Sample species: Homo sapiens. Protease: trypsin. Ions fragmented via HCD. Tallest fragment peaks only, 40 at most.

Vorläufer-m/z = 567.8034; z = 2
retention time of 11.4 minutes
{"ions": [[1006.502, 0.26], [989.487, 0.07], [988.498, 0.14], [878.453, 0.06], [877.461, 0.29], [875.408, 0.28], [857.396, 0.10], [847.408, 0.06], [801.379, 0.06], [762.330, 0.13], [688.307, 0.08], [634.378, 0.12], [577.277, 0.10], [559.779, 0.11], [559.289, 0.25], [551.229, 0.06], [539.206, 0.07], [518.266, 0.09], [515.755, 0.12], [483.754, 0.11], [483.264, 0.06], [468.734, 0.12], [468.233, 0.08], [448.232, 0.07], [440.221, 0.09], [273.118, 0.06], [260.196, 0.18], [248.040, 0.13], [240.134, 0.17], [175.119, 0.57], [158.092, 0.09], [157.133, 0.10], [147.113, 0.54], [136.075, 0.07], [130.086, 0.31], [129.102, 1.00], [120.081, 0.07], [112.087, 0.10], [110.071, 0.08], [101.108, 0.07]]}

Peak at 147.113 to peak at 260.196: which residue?
A gap of 113.083 fits leucine or isoleucine (L/I), residue mass 113.084.

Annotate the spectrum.
147.113 [y1+ +K] | 260.196 [y2+ +I] | 634.378 [y6+] | 877.461 [y8+ +NE] | 1006.502 [y9+ +E] | 762.330 [b7+] | 875.408 [b8+ +L] | 988.498 [b9+ +I] | 129.102 [y1-H2O+] | 130.086 [y1-NH3+] | 240.134 [b2-H2O+] | 857.396 [b8-H2O+] | 101.108 [a1+] | 559.289 [parent-NH3++]

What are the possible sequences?
KENESSSLIK (99%)